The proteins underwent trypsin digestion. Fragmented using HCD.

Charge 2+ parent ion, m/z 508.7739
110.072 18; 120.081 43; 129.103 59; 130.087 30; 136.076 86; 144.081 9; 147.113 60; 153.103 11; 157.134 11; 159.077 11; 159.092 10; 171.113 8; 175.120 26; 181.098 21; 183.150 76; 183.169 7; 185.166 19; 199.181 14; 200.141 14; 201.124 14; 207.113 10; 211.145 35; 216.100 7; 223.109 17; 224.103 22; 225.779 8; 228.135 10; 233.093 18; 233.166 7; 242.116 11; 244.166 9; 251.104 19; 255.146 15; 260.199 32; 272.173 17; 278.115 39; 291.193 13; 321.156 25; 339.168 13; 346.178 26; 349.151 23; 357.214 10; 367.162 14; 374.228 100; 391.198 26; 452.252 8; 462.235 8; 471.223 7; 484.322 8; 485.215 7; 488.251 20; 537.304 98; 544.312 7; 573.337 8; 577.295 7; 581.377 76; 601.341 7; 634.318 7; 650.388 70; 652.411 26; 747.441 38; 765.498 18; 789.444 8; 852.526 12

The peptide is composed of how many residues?
It has 9 residues.

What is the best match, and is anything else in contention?
[Gln->pyro-Glu]-QGTPLYNIK
Reliability: near certain
Could also be: -

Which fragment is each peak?
374.228 is y6²⁺; 537.304 is y4; 136.076 is Imm-Y; 650.388 is y5; 147.113 is y1; 129.103 is y1-H2O; 747.441 is y6; 260.199 is y2; 130.087 is y1-NH3; 391.198 is int. LYN; 349.151 is b4-H2O; 488.251 is int. PLYN; 367.162 is b4; 339.168 is a4; 242.116 is a3; 357.214 is y3-NH3; 462.235 is b5-H2O
Another precursor seems to contribute: YSLAPLVPR [z=2] - 175.120 is y1; 251.104 is b2; 272.173 is y2; 484.322 is y4; 581.377 is y5; 652.411 is y6; 765.498 is y7